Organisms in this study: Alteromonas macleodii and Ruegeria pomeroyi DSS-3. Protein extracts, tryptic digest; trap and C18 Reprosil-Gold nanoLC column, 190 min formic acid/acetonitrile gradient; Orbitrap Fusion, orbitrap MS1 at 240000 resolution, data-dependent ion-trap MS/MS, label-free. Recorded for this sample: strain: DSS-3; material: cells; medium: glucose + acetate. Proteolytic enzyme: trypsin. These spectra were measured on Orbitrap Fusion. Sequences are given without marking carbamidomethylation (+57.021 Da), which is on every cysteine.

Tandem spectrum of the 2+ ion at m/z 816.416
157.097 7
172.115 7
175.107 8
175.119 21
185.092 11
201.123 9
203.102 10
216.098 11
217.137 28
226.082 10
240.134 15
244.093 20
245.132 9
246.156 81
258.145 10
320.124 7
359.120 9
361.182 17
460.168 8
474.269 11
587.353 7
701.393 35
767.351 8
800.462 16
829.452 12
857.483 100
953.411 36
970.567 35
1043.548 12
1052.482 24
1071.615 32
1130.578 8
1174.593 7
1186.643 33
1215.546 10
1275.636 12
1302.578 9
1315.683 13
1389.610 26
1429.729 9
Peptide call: TTNEDTLGVNIIDAR
Posterior probability: 0.99
Modified residues: none; Chemical formula: C67H114N20O27; Theoretical neutral mass: 1630.8162 Da; Bonds covered: 13 of 14; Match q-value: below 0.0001; Taxon: Ruegeria pomeroyi; Observed mass: 1630.817 Da; Residues the ladder does not order: none
Ions assigned:
157.097 7 internal GV
172.115 7 n/a
175.107 8 a2
175.119 21 y1
185.092 11 b2-H2O
201.123 9 n/a
203.102 10 b2
216.098 11 internal TN
217.137 28 n/a
226.082 10 internal NE-H2O
240.134 15 n/a
244.093 20 internal NE
245.132 9 n/a
246.156 81 y2
258.145 10 n/a
320.124 7 n/a
359.120 9 internal NED
361.182 17 y3
460.168 8 internal TNED
474.269 11 y4
587.353 7 y5
701.393 35 y6
767.351 8 n/a
800.462 16 y7
829.452 12 n/a
857.483 100 y8
953.411 36 n/a
970.567 35 y9
1043.548 12 n/a
1052.482 24 n/a
1071.615 32 y10
1130.578 8 n/a
1174.593 7 n/a
1186.643 33 y11
1215.546 10 n/a
1275.636 12 n/a
1302.578 9 n/a
1315.683 13 y12
1389.610 26 n/a
1429.729 9 y13
Further peaks fit a co-eluting peptide: MISSYVGENAEFMR, charge 2, m/z 817.37; its peaks: b2 245.132, y6 767.351, y8 953.411, y9 1052.482, y10 1215.546, y11 1302.578, y12 1389.610